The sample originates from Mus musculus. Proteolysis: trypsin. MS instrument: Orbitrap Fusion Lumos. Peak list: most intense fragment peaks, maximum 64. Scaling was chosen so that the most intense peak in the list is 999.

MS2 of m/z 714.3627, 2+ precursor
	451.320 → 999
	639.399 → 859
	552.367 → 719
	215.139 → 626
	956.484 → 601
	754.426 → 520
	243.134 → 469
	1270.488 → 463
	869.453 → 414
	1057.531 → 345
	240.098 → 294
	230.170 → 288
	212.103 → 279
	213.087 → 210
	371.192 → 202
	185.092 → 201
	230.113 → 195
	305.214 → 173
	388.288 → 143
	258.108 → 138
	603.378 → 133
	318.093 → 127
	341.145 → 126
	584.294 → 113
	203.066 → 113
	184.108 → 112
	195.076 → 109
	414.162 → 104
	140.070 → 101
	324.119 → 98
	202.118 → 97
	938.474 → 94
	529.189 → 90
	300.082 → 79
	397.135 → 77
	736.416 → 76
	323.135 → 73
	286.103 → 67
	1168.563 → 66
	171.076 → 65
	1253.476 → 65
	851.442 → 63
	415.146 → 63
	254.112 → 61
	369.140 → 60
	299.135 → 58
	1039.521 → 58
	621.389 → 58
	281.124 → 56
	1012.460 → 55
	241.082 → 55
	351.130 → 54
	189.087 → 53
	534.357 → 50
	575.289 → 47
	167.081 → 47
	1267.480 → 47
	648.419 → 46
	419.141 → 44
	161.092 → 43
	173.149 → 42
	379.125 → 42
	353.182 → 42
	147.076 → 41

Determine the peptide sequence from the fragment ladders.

From precursor m/z 714.3627 and charge 2+, the neutral mass comes to 1426.711 Da.

y series, read from the C-terminus, starting from water plus a proton (19.018):
y1 451.320: +432.302 = K(+304.21)
y2 552.367: +101.047 = T
y3 639.399: +87.032 = S
y4 754.426: +115.027 = D
y5 869.453: +115.027 = D
y6 956.484: +87.031 = S
y7 1057.531: +101.047 = T
Difference between MH+ and the last y ion: 370.19 = residues not identified by this step

b series read N-terminus first; origin at a proton (1.007):
b2 243.134: +242.127 = a gap consistent with E + L/I
b3 371.192: +128.058 = Q

Combined: {242.127}QTSDDSTK[+304.2071]. These steps give only the mass of each gap.

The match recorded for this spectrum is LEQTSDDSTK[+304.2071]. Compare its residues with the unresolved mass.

242.127: LE, 242.127 by calculation
The peptide's calculated mass is 1426.711 Da.

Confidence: 0.99
Annotation: 161.092: internal TS-CO | 171.076: internal TS-H2O | 189.087: internal TS | 202.118: internal QT-CO | 203.066: internal SD | 212.103: internal QT-H2O | 215.139: a2 | 230.113: internal QT | 240.098: internal EQ-H2O | 243.134: b2 | 258.108: internal EQ | 300.082: internal SDD-H2O | 305.214: whole tag | 318.093: internal SDD | 353.182: b3-H2O | 371.192: b3 | 419.141: internal TSDD | 451.320: y1 | 534.357: y2-H2O | 552.367: y2 | 584.294: y8-H2O++ | 621.389: y3-H2O | 639.399: y3 | 736.416: y4-H2O | 754.426: y4 | 851.442: y5-H2O | 869.453: y5 | 938.474: y6-H2O | 956.484: y6 | 1039.521: y7-H2O | 1057.531: y7 | 1168.563: y8-NH3